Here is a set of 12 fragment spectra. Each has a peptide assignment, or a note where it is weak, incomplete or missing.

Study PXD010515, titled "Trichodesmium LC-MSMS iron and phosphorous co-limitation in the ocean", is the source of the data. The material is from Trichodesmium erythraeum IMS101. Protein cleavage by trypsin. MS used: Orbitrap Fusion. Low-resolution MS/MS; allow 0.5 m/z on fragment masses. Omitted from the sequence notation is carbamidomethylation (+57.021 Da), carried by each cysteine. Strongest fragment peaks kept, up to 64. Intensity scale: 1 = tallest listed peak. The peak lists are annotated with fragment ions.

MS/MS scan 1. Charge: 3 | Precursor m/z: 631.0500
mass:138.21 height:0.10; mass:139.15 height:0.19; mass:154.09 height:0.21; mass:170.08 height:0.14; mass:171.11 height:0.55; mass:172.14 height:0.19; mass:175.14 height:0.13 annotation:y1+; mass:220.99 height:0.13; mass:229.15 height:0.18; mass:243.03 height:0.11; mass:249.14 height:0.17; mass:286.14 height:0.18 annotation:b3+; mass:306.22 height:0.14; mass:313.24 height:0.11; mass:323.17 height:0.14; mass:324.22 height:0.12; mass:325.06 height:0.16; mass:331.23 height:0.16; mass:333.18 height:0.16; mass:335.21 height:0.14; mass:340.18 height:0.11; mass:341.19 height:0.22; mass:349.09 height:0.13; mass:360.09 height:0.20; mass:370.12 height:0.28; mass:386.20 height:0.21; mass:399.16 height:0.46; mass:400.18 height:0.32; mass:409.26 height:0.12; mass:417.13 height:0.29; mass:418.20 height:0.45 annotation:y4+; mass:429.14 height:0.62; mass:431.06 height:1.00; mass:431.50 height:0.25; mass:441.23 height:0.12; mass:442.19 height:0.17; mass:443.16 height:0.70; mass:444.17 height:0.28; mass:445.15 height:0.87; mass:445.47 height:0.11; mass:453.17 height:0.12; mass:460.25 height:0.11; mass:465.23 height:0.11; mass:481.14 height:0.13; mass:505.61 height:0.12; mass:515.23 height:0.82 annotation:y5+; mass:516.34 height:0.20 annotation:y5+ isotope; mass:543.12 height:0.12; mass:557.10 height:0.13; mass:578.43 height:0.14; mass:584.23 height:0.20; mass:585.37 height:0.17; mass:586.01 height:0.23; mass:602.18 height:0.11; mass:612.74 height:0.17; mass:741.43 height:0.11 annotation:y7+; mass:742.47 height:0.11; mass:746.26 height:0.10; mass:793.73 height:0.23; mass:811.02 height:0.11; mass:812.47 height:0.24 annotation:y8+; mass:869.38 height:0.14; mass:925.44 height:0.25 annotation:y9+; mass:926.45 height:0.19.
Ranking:
1. DGIVIGLAQVLALIPGVSR (strong)
Error: -1.1 ppm
Bonds covered: 7 of 18
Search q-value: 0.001

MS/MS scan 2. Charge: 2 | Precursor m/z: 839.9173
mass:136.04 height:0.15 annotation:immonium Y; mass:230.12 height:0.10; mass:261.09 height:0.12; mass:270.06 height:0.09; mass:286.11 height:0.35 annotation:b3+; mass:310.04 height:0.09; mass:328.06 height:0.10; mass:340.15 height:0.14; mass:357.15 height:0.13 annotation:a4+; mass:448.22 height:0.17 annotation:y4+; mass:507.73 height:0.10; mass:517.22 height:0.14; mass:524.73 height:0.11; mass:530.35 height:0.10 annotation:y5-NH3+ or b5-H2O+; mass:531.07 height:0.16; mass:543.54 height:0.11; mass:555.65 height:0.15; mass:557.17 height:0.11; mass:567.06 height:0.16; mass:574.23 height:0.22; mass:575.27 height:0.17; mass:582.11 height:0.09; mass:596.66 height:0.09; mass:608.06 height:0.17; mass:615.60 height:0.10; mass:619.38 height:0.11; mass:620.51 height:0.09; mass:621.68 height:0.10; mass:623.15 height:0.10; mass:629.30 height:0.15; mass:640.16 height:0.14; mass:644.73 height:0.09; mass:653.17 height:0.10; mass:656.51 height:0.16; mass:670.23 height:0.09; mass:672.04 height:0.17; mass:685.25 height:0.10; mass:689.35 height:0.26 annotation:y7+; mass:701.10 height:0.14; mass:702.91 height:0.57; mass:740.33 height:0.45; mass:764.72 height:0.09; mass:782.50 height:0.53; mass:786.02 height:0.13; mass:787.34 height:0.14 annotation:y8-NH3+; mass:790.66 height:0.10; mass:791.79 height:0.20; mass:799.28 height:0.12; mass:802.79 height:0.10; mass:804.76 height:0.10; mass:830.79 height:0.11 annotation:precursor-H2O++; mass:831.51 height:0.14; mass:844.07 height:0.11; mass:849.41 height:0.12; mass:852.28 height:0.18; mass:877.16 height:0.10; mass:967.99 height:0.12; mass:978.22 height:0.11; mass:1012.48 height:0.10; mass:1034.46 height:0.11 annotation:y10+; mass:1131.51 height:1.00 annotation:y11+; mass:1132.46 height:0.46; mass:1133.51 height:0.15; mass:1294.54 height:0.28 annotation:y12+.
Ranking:
1. GLDVYPETDAAVTATR (very strong)
Error: -0.6 ppm
Bonds covered: 6 of 15
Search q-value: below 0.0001

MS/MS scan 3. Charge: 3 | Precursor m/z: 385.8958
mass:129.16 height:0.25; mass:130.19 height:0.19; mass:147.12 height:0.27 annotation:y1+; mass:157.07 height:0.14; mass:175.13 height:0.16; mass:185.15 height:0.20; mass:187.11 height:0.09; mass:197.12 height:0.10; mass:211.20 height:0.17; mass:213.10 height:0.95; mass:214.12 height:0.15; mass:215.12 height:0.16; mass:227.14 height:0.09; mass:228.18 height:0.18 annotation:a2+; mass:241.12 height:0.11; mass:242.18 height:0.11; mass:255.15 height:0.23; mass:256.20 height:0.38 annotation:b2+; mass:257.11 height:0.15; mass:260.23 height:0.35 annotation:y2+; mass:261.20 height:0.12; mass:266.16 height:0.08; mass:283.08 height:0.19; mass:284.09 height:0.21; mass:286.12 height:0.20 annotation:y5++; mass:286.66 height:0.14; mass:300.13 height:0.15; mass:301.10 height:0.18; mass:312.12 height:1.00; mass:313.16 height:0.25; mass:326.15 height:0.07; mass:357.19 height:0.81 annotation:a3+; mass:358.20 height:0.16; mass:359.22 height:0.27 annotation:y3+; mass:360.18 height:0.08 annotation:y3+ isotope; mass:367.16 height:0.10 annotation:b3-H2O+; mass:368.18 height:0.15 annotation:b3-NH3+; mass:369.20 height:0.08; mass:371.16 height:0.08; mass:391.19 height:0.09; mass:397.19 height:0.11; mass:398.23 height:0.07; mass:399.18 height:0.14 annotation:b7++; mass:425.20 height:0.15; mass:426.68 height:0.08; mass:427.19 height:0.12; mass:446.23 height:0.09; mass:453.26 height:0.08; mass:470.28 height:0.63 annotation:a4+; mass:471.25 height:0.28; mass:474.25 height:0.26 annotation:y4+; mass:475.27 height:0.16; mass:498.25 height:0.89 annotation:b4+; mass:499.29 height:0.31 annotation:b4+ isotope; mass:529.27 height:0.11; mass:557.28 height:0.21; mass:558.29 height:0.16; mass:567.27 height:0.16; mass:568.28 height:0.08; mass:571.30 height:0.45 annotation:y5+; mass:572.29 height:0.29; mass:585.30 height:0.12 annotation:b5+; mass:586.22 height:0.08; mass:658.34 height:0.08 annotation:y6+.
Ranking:
1. RVEISPDVLK (very strong)
Error: -0.3 ppm
Bonds covered: 7 of 9
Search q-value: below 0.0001

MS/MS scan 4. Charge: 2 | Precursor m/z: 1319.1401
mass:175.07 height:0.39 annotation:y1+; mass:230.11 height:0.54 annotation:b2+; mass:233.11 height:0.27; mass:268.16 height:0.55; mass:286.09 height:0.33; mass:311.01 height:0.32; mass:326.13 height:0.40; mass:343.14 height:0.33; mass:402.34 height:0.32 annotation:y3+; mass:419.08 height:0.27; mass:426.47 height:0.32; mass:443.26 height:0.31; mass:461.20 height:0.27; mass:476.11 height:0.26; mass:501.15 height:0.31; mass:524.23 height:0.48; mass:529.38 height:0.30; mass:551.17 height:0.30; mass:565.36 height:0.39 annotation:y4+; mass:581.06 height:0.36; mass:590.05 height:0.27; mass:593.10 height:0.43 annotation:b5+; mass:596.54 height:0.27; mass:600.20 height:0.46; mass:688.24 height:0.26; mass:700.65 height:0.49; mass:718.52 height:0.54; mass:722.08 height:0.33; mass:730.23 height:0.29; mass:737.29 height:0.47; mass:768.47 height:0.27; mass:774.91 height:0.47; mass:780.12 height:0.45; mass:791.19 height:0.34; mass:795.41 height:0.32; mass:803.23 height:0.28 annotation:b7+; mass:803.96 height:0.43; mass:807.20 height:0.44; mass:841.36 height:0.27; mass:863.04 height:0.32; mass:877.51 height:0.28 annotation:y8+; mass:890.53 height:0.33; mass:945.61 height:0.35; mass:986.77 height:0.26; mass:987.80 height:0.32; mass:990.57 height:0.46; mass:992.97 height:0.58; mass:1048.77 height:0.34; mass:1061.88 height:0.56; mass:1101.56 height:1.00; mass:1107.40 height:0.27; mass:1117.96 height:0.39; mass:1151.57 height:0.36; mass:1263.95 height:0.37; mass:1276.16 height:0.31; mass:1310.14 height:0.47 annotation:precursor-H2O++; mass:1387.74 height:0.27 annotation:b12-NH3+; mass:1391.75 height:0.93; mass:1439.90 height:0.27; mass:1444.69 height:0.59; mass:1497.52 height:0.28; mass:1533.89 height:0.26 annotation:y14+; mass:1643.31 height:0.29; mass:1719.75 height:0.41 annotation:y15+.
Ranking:
1. TQTDFPIDWAQTQNNLGAAYINR (strong)
Error: +1.4 ppm
Bonds covered: 9 of 22
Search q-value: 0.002

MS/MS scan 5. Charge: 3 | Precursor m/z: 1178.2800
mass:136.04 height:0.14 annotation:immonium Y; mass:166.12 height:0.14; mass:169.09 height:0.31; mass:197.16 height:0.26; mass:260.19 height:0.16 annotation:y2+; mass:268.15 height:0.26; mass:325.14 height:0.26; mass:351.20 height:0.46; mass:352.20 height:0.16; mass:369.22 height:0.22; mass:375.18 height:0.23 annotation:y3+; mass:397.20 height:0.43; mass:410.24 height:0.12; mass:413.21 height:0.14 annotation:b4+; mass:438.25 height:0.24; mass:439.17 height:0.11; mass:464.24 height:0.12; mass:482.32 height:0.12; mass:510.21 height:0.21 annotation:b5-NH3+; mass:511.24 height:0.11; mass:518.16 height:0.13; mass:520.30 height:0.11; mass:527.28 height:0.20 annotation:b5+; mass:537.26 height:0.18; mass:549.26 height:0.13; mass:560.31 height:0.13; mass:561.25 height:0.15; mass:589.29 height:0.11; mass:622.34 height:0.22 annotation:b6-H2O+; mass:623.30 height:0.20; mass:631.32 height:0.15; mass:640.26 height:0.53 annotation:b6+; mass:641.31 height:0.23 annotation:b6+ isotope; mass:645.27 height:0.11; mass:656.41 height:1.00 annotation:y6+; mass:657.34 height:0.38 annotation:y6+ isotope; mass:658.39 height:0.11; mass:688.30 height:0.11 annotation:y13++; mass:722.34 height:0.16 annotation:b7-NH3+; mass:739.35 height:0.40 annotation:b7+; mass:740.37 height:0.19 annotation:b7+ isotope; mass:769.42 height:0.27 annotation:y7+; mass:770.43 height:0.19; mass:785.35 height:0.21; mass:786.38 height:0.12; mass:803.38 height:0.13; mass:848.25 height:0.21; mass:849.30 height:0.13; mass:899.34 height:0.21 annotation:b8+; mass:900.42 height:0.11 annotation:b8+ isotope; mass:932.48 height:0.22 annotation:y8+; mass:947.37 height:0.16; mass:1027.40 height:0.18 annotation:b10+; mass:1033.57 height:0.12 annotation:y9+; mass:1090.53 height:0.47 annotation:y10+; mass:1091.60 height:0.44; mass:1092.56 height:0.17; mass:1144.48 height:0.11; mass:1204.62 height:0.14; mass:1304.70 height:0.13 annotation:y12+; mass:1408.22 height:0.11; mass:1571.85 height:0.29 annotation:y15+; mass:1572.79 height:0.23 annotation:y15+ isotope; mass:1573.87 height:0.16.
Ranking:
1. SDPLNIVCGASNATADIYVPVATIGTYLPAIDLK (strong)
Error: +0.3 ppm
Bonds covered: 16 of 33
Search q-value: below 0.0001

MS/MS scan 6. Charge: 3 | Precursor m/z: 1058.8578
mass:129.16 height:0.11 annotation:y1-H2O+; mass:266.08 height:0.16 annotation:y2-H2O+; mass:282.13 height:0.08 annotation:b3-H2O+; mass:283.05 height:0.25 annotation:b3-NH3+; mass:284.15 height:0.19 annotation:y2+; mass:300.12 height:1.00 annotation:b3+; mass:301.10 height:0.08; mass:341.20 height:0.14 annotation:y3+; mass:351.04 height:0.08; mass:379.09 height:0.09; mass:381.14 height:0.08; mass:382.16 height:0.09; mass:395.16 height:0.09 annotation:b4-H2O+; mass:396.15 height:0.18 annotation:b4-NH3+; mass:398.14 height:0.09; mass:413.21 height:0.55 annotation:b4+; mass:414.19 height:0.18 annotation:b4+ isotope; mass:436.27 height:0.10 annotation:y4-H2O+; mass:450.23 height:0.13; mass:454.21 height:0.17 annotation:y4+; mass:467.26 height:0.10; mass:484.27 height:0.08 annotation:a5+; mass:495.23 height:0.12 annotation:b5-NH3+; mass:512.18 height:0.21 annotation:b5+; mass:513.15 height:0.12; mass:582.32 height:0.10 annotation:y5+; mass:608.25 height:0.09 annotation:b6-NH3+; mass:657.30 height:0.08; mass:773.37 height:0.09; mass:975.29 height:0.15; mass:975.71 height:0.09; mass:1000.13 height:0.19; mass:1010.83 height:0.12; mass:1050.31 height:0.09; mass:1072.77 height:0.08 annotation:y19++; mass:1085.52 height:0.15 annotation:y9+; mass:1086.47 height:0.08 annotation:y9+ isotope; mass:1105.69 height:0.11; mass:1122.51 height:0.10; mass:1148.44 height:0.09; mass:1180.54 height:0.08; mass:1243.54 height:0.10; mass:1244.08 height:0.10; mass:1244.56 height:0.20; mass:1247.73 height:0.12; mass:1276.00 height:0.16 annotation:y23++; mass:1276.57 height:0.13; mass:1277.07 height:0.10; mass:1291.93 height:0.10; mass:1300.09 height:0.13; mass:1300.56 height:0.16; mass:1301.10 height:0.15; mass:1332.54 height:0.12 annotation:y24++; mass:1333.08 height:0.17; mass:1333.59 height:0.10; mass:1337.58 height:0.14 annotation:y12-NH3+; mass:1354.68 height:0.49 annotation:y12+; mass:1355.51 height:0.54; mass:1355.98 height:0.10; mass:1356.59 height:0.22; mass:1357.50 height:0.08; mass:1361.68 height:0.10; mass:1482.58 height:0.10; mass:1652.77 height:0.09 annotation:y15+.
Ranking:
1. NGQLVIGANYTDEM[+15.9949]GLKPGDEFNIQLGHK (strong)
Error: +2.0 ppm
Bonds covered: 12 of 28
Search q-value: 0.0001

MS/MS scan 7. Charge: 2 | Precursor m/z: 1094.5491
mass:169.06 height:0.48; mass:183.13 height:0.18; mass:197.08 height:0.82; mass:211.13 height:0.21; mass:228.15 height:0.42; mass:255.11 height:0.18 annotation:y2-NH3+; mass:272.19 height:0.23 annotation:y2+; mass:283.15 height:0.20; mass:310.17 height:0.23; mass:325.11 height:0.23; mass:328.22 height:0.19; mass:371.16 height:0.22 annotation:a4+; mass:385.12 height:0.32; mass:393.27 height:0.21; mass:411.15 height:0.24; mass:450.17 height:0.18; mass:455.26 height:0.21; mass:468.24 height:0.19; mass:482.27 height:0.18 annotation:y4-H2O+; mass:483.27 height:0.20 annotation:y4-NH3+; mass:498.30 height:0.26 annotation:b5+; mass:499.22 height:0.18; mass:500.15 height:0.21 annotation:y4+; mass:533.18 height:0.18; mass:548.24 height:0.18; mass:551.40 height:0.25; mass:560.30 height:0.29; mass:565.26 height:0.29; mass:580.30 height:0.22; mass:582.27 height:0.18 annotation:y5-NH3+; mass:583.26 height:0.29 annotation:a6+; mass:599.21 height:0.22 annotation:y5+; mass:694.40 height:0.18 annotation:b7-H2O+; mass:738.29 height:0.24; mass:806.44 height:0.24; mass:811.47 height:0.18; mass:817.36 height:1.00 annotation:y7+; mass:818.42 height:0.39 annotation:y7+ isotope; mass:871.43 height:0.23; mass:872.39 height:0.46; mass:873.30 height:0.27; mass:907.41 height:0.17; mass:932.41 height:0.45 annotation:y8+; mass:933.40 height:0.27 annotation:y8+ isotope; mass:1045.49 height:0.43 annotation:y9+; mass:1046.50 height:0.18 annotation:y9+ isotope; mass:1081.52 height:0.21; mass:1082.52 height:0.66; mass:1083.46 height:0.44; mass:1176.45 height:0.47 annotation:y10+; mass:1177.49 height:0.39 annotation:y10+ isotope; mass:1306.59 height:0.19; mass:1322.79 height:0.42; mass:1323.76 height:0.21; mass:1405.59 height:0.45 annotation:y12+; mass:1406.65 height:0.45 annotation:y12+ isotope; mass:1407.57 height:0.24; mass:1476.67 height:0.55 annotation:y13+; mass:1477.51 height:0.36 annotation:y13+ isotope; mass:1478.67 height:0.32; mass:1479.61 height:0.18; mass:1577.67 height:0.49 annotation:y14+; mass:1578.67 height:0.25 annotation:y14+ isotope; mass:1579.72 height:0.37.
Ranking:
1. MGIPVITATQMLDSMVNNPR (very strong)
Error: -0.6 ppm
Bonds covered: 11 of 19
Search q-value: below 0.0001

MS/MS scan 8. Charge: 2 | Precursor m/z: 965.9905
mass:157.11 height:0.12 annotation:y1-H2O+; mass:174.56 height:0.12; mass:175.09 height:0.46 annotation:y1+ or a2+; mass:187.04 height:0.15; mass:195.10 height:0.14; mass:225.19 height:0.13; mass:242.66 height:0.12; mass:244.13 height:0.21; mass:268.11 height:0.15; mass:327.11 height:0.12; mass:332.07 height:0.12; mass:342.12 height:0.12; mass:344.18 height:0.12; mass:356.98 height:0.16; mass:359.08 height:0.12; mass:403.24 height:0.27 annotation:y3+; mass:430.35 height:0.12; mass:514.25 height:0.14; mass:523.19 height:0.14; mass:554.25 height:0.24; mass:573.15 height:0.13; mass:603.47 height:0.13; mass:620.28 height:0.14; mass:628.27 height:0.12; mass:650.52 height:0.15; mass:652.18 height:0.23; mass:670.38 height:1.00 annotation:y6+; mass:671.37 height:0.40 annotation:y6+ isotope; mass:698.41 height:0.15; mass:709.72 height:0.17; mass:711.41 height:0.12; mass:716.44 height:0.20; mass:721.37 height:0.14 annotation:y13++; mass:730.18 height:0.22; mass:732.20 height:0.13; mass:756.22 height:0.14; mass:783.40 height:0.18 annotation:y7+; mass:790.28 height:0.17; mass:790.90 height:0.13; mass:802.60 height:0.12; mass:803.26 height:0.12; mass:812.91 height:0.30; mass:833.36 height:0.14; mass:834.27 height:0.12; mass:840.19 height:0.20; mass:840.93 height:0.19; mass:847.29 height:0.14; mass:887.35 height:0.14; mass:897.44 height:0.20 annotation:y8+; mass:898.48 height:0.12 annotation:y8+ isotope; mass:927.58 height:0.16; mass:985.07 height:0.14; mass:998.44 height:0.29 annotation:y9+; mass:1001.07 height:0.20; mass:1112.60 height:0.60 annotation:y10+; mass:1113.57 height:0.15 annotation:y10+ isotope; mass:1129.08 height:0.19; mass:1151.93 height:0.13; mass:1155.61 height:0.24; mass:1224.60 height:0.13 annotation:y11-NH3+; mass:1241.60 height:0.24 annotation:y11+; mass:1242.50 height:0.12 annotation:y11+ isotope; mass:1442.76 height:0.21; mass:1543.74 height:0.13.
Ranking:
1. TTGETSLENTNIPGIVER (very strong)
Error: +1.1 ppm
Bonds covered: 8 of 17
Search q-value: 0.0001

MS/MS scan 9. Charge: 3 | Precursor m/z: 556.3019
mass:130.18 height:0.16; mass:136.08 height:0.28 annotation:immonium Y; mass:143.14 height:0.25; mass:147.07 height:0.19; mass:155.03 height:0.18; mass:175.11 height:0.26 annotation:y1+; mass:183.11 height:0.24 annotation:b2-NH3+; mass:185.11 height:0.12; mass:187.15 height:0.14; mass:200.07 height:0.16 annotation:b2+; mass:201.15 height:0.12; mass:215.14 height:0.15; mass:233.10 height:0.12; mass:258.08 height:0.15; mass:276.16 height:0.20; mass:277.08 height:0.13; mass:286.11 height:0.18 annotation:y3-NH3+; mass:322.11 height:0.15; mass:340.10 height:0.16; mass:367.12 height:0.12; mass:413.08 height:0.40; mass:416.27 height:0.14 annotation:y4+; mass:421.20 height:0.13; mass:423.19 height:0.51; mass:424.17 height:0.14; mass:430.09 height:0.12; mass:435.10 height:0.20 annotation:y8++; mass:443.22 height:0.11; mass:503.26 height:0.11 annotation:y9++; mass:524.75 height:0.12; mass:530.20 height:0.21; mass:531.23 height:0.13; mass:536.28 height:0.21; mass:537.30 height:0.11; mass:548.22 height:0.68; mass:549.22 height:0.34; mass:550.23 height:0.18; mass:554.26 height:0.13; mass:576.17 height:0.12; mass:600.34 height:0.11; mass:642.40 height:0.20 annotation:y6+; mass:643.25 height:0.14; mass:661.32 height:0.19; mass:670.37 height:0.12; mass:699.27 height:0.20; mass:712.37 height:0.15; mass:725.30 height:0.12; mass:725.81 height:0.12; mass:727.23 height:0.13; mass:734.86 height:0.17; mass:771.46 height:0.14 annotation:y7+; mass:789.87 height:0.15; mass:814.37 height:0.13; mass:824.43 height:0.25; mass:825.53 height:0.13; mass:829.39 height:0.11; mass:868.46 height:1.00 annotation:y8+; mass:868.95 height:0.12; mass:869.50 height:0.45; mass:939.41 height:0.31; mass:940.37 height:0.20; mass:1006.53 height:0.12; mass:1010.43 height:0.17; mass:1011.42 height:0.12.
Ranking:
1. AQELGYHPEIILAGR (very strong)
Error: +0.0 ppm
Bonds covered: 7 of 14
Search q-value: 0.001

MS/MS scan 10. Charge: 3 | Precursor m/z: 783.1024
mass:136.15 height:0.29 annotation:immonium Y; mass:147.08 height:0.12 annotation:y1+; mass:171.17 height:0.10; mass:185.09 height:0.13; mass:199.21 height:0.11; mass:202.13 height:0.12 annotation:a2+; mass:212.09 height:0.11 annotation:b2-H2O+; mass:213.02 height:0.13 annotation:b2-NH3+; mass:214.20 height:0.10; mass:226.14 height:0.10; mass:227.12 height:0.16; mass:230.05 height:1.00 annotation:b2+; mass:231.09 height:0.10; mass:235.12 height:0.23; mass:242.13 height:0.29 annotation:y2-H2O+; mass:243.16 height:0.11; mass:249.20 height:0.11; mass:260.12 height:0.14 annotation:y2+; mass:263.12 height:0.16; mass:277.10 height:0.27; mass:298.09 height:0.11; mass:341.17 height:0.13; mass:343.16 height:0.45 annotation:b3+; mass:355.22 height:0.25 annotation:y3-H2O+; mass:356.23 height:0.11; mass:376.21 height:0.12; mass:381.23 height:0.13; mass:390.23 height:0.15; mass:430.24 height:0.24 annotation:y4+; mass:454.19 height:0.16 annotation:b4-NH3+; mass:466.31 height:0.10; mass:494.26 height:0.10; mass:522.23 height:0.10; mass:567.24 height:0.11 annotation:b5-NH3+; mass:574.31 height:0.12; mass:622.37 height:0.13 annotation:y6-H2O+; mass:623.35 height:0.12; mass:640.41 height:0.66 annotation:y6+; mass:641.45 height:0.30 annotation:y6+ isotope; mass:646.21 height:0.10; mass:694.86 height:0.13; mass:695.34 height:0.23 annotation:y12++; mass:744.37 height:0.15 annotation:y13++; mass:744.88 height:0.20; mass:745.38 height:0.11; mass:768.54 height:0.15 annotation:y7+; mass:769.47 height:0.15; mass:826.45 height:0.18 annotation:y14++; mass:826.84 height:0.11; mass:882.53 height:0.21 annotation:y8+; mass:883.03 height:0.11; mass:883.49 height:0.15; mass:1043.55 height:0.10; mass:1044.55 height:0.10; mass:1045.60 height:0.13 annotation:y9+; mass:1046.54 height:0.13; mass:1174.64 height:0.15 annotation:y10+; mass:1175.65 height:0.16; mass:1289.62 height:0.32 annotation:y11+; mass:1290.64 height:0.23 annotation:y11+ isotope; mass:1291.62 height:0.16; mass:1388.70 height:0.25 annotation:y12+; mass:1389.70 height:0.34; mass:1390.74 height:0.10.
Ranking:
1. DNLQLLYVVDEYNKPIGLLK (very strong)
Error: +0.8 ppm
Bonds covered: 14 of 19
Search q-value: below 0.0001

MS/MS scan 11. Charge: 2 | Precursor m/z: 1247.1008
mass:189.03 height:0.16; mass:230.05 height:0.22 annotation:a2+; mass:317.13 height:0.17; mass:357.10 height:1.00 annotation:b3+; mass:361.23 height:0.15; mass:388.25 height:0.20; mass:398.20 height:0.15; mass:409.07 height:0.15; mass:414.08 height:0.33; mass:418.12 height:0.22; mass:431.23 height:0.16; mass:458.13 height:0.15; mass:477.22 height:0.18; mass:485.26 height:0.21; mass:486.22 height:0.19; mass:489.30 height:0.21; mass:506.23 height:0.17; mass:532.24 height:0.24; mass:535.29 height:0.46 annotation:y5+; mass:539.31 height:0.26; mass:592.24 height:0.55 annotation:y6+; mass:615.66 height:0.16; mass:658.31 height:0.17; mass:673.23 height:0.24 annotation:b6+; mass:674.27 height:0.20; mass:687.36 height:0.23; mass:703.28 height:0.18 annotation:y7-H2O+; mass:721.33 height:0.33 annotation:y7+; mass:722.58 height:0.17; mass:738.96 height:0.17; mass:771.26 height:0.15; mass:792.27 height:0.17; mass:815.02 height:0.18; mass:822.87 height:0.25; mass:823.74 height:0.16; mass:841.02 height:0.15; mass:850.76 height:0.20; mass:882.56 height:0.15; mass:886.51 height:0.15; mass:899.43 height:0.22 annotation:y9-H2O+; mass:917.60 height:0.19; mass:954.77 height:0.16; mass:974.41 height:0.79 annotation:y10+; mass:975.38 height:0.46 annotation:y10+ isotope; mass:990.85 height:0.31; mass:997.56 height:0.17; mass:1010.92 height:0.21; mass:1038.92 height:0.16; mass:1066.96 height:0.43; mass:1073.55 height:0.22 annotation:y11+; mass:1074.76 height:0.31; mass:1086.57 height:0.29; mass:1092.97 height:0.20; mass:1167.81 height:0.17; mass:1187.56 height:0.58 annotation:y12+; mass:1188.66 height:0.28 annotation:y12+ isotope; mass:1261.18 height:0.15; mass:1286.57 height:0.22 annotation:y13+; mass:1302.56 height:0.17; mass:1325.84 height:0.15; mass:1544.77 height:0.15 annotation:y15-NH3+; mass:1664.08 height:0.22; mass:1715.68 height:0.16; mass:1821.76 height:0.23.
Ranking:
1. CPVCGVSTAQFVNVGPVEGPSGFK (strong)
Error: +1.7 ppm
Bonds covered: 9 of 23
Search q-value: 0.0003

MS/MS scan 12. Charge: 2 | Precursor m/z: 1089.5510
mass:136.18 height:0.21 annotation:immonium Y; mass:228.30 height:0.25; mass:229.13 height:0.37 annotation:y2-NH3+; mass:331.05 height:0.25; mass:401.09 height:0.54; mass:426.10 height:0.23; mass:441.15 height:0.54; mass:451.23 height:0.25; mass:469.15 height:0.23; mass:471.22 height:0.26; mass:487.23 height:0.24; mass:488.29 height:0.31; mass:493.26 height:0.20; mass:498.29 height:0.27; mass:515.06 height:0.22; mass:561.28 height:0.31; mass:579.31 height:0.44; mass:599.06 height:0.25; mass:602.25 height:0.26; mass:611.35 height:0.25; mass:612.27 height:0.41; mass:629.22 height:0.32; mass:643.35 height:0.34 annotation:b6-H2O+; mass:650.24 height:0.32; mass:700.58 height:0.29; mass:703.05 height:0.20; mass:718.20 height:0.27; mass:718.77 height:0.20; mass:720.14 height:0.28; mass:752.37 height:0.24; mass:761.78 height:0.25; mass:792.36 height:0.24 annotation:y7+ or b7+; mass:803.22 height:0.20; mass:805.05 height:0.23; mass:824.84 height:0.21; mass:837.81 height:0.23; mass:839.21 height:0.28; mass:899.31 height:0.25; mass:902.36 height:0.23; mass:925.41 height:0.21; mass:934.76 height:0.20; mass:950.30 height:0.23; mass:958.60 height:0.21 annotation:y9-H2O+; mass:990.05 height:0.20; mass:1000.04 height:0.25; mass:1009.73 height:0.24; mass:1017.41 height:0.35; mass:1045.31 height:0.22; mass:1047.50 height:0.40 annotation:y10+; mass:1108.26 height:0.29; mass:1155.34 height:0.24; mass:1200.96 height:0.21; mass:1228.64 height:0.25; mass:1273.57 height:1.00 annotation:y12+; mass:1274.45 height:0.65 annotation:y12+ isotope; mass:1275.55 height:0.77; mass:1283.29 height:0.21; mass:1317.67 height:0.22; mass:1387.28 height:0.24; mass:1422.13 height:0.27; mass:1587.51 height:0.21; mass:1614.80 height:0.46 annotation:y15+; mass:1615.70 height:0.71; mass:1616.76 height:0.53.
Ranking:
1. VGIYMPMIPEAAIAMLACAR (weak)